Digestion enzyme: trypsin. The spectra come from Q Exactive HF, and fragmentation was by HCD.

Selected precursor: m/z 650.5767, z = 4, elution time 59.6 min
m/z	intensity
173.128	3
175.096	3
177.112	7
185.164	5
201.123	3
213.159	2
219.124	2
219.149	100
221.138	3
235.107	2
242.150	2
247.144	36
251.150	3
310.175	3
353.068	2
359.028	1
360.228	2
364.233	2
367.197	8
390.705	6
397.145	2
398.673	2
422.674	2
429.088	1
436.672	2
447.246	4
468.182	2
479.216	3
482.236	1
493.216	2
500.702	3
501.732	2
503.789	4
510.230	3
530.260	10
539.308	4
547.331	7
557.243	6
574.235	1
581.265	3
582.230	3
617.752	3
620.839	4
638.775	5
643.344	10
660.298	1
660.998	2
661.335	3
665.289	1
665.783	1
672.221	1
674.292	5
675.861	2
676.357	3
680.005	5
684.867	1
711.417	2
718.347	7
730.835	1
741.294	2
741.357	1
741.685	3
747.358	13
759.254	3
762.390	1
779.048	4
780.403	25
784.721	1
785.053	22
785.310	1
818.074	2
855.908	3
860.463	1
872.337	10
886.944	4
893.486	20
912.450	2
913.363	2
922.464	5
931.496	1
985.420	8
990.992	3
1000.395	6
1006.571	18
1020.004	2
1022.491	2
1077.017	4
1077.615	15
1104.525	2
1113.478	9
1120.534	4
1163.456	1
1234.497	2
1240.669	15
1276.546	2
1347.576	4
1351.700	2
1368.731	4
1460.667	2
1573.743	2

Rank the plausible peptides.
FVLSN[+0.9840]GHAC[+57.0215]MLQYALLHLYGYK
Posterior probability: 95%
Next best: none in contention

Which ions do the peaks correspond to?
y2 +YK at 310.175, y3 +G at 367.197, y4 +Y at 530.260, y5 +L at 643.344, y6 +H at 780.403, y6++ at 390.705, y7 +L at 893.486, y7++ at 447.246, y8 +L at 1006.571, y8++ at 503.789, y9 +A at 1077.615, y9++ at 539.308, y10 +Y at 1240.669, y10++ at 620.839, y11 +Q at 1368.731, y11++ at 684.867, y14++ +C[+57.0215]ML at 886.944, y15++ +A at 922.464, y16++ +H at 990.992, y16+++ at 660.998, y17+++ +G at 680.005, y18++ +N[+0.9840] at 1077.017, y18+++ at 718.347, y19++ +S at 1120.534, y19+++ at 747.358, y20+++ +L at 785.053, y21+++ +V at 818.074, b2 +FV at 247.144, b3 +L at 360.228, y11-NH3 at 1351.700, y11-NH3++ at 676.357, a2 at 219.149, int. LS-CO at 173.128, int. VL-CO at 185.164, int. LS at 201.123, int. VL at 213.159, int. YA at 235.107, int. LQ at 242.150, int. LH at 251.150, int. LLH at 364.233, int. SN[+0.9840]GH at 397.145, y16+++ isotope at 661.335

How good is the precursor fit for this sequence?
The calculated m/z comes out at 650.5764, for an error of +0.5 ppm.

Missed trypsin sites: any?
There are none.